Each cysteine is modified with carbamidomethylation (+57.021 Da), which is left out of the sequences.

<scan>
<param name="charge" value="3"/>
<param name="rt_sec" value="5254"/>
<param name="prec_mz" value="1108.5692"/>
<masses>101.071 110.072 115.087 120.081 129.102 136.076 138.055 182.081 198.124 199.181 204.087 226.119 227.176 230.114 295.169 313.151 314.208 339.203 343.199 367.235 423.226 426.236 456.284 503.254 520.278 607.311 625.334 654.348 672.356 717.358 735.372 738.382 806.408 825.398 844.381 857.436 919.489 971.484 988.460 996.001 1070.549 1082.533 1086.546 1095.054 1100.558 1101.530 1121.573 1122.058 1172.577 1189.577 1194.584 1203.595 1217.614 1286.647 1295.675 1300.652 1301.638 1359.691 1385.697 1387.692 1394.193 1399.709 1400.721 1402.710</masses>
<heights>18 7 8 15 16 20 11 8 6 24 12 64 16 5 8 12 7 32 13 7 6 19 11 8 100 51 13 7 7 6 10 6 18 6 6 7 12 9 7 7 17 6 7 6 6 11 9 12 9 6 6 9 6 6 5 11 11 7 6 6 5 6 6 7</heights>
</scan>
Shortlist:
1. IISAASEGGANVFTVSYFKNNAYLAQSPQLY (confidence 0.99)
Modified residues: none; Molecular formula: C152H227N37O47; Explained intensity: 76%; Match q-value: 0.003; Protein: Aspartate--tRNA ligase, cytoplasmic (DARS1, P14868); Location: 223-253; Organism: Homo sapiens; Order not fixed by the main ion series: S6-E7, G8-A10, T14-A22
Identified fragments: 182.081 = y1, 295.169 = y2, 423.226 = y3, 520.278 = y4, 607.311 = y5, 735.372 = y6, 806.408 = y7, 919.489 = y8, 227.176 = b2, 314.208 = b3, 456.284 = b5, 672.356 = b7, 857.436 = b10, 971.484 = b11, 1070.549 = b12, 1217.614 = b13, 1121.573 = b22 2+, 1402.710 = b27 2+, 503.254 = y4-NH3, 717.358 = y6-H2O, 367.235 = b4-H2O, 654.348 = b7-H2O, 1300.652 = b14-H2O, 1301.638 = b14-NH3, 1399.709 = b15-H2O, 1400.721 = b15-NH3, 1194.584 = b23-NH3 2+, 1286.647 = b25-NH3 2+, 1394.193 = b27-NH3 2+, 199.181 = a2, 198.124 = int PQ-CO, 226.119 = int PQ, 230.114 = int SAA, 313.151 = int QSP, 339.203 = int PQL, 343.199 = int ISAA, 426.236 = int SPQL, 101.071 = immonium Q, 120.081 = immonium F, 136.076 = immonium Y

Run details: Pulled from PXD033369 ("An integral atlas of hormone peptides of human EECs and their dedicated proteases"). The sample under study is from Homo sapiens. Sample details: genotype: CPE knockout. Proteolysis was carried out with trypsin. Mass spectrometer: Orbitrap Exploris 480.